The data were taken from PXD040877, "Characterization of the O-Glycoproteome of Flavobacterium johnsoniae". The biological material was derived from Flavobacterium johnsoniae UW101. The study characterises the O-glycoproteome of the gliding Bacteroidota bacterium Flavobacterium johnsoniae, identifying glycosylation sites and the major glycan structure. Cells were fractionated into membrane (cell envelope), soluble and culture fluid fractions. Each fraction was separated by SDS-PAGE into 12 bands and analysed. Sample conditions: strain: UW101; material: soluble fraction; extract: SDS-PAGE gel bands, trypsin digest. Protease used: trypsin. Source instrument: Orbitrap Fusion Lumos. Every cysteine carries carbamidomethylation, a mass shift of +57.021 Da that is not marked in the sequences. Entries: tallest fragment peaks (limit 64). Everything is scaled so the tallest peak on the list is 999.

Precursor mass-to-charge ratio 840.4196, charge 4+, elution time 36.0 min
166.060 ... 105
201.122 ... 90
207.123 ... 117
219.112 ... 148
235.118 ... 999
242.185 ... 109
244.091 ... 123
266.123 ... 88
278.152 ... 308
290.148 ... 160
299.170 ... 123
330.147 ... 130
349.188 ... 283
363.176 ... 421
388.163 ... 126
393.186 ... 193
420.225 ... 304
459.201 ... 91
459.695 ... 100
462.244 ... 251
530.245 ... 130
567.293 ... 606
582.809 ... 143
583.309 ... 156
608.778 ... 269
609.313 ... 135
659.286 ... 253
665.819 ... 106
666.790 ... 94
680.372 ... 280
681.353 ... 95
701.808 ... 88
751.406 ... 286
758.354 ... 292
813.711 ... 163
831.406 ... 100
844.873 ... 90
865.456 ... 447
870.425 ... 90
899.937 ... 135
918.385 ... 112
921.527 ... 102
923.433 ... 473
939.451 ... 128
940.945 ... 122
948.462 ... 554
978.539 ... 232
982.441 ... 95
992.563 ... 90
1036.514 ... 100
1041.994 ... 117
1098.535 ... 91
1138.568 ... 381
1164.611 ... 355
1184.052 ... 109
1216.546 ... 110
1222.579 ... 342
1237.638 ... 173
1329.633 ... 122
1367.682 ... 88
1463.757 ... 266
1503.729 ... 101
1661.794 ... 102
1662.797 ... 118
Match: IKPHQVFAAGDLADPHGTHEVCLNAIFAAMK - 0.99
PTMs: only the fixed ones
Chemical formula: C150H232N42O42S2
Theoretical neutral mass: 3357.6751 Da
Error: -7.7 ppm
Bonds covered: 17 of 30
From protein: Glucosamine-6-phosphate deaminase (nagB, A5FB65)
Residues: 540-570
Organism: Flavobacterium johnsoniae
Residues whose order the peaks leave open: I1-K2, P3-A8, G10-D11, L12-D14, G17-T18, H19-E20, N24-A25, M30-K31
Ion assignments: [(207.123, "int PH-28"), (219.112, "int FA"), (235.118, "int PH"), (242.185, "b2"), (244.091, "int AGD"), (266.123, "int HQ"), (278.152, "y2"), (290.148, "int FAA"), (299.170, "int LNA"), (349.188, "y3"), (363.176, "int PHQ"), (388.163, "int CLN"), (393.186, "int PHGT"), (420.225, "y4"), (459.201, "int CLNA"), (462.244, "int PHQV"), (530.245, "int PHGTH"), (567.293, "y5"), (582.809, "b11^2"), (583.309, "b11^2+i"), (609.313, "int PHQVF"), (659.286, "int PHGTHE"), (680.372, "y6"), (831.406, "y15^2"), (865.456, "y8"), (899.937, "y16^2"), (921.527, "b8"), (939.451, "y17-18^2"), (948.462, "y17^2"), (978.539, "y9"), (992.563, "b9"), (1138.568, "y10"), (1164.611, "b11"), (1184.052, "y22^2"), (1237.638, "y11"), (1463.757, "b14"), (1503.729, "y13"), (1661.794, "y15"), (1662.797, "y15+i")]